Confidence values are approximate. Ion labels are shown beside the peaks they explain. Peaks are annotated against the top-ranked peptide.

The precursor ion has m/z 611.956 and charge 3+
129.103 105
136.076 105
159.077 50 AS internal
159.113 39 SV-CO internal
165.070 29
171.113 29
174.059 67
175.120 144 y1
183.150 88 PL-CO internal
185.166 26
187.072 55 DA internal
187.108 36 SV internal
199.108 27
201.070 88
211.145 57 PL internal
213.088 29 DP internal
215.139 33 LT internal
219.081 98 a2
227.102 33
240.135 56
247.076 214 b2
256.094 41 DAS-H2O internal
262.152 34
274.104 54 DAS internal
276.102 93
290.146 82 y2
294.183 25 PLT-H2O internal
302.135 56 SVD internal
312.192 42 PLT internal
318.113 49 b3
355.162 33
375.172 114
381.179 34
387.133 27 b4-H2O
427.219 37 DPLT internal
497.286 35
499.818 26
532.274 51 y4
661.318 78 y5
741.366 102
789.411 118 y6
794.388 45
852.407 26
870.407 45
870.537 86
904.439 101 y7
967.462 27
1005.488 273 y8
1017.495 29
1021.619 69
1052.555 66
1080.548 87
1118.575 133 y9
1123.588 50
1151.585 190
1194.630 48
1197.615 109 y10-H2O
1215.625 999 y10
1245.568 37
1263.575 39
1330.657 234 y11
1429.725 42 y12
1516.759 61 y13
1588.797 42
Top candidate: MDASVDPLTDKEIEDR
Est. probability: 0.99
Close rivals: -
Modified residues: none
Molecular formula: C75H124N20O31S
Calculated mass: 1832.8462 Da
Explained intensity: 64%
Bond coverage: 13 of 15
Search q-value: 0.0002
Protein match: Putative pterin-4-alpha-carbinolamine dehydratase (phhB, A0ABY3YV06)
Position in protein: 1-16
Taxon: Streptomyces rimosus
Observed mass: 1832.846 Da

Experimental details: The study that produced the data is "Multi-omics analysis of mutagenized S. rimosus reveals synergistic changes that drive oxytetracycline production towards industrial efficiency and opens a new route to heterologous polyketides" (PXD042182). Organism: Streptomyces rimosus subsp. rimosus. The protease here was trypsin. Source instrument: Q Exactive HF. The software merged each recognised isotope cluster into one peak at charge 1.